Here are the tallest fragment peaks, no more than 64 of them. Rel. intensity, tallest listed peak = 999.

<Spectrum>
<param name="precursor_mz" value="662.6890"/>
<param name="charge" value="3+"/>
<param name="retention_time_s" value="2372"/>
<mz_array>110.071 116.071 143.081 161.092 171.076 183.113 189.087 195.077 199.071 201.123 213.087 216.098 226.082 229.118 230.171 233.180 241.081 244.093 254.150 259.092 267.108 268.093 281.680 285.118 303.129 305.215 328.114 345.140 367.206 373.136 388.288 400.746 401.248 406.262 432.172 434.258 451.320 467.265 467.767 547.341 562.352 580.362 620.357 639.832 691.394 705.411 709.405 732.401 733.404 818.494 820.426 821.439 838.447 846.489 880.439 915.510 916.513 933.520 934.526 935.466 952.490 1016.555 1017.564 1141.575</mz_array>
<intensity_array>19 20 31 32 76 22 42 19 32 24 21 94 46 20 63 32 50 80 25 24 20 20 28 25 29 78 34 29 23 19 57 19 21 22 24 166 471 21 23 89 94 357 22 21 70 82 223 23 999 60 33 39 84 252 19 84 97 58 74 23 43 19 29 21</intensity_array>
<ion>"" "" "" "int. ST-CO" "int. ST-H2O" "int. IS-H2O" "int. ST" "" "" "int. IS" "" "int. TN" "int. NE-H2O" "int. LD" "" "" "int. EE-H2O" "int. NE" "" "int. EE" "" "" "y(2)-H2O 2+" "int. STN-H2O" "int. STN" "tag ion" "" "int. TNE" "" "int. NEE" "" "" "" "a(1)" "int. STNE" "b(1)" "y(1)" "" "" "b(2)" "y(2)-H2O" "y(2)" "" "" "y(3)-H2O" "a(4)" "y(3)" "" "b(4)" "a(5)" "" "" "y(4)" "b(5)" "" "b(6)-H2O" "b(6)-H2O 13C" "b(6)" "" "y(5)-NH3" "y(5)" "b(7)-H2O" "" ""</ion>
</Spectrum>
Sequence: [TMTpro]-ELDAISTNEEEK[TMTpro]
Match confidence: near certain
Mods: a TMTpro tag on the N-terminus and a TMTpro tag on K12
Molecular formula: C72[13C]14H142N16[15N]4O32
Explained intensity: 84%
Cleavages seen: 10 of 11
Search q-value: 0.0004
From protein: DNA primase small subunit (PRIM1, P49642)
Residues: 356-367
Protein's organism: Homo sapiens
Order taken from the database: D3-A4

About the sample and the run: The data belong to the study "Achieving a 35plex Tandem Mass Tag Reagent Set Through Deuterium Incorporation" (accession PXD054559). Sample from Homo sapiens. Sample details: material: cells. The sample was digested using trypsin. Precursors were fragmented using HCD.